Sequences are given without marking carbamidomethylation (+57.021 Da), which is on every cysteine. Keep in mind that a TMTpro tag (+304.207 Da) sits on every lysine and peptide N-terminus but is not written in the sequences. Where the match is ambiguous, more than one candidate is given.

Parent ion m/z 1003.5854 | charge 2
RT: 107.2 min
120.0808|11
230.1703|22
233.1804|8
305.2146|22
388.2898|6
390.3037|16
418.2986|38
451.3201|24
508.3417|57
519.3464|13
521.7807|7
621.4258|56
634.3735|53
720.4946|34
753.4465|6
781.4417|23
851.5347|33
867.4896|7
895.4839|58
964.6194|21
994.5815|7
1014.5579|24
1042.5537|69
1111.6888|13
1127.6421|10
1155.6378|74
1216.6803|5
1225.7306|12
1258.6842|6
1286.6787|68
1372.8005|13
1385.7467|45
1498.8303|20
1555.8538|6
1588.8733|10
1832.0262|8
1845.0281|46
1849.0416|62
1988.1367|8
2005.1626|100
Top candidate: LTDFNFLMVLGK
Posterior probability: 99%
Mods: only the fixed ones; Theoretical neutral mass: 2005.1568 Da; Mass error: -0.3 ppm; Share of listed intensity explained: 76%; Bonds covered: 11 of 11; Stretches of unproven order: none
Marked peaks:
immonium F 120.0808
tag ion 305.2146
a1 390.3037
b1 418.2986
y1 451.3201
y2 508.3417
b2 519.3464
y3 621.4258
b3 634.3735
y4 720.4946
a4 753.4465
b4 781.4417
y5 851.5347
a5 867.4896
b5 895.4839
y6 964.6194
parent-H2O 2+ 994.5815
a6 1014.5579
b6 1042.5537
y7 1111.6888
a7 1127.6421
b7 1155.6378
y8 1225.7306
a8 1258.6842
b8 1286.6787
y9 1372.8005
b9 1385.7467
b10 1498.8303
b11 1555.8538
y11 1588.8733

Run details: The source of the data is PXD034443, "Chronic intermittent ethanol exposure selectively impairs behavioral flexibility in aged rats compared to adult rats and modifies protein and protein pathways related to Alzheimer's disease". Sample from Rattus norvegicus. The sample: material: hippocampus; time: young adult (8 weeks old at start); tmt mix: ethanol gavage and water gavage rats; fraction: 2. The peptides come from proteins digested with trypsin. Instrument = Q Exactive HF.